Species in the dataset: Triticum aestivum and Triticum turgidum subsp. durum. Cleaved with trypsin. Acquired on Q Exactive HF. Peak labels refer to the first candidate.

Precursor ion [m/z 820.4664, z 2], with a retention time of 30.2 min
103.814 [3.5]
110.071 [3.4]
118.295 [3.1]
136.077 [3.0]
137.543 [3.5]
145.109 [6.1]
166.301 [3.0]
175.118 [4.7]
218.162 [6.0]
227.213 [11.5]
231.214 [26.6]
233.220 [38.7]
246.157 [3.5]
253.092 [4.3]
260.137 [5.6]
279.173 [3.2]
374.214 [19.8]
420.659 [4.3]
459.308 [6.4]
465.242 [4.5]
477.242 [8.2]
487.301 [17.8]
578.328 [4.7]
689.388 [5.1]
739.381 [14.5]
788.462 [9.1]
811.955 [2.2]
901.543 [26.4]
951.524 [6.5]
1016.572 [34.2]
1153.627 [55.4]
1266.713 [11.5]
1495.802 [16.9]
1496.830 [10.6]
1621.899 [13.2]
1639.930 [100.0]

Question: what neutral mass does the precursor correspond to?
Mass (neutral) 1638.918 Da, computed as (m/z − 1.00728) × 2.

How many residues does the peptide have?
Number of residues: 14.

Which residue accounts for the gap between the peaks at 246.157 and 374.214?
Gap: 128.057 | Match: glutamine (Q) | Residue mass: 128.059

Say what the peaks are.
175.118 -> y1 +R | 477.242 -> y5 | 689.388 -> y7 +LV | 788.462 -> y8 +V | 901.543 -> y9 +I | 1016.572 -> y10 +D | 1153.627 -> y11 +H | 1266.713 -> y12 +I | 246.157 -> b1 +(+144.10)-T | 374.214 -> b2 +Q | 487.301 -> b3 +I | 739.381 -> b5 +HD | 951.524 -> b7 +IV | 218.162 -> a1 | 459.308 -> a3 | 811.955 -> precursor-NH3++ | 1639.930 -> precursor | 253.092 -> HD internal | 465.242 -> HDIV internal | 110.071 -> H immonium | 145.109 -> tag ion

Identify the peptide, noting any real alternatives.
#1 (+144.10)-TQIHDIVLVGGSTR [0.99]

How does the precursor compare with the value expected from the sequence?
Calc. m/z 820.4660, error +0.5 ppm.

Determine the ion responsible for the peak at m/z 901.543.
m/z 901.543 is labelled y9, which refers to the last 9 residues (IVLVGGSTR), charge 1+.

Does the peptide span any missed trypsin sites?
No site was missed.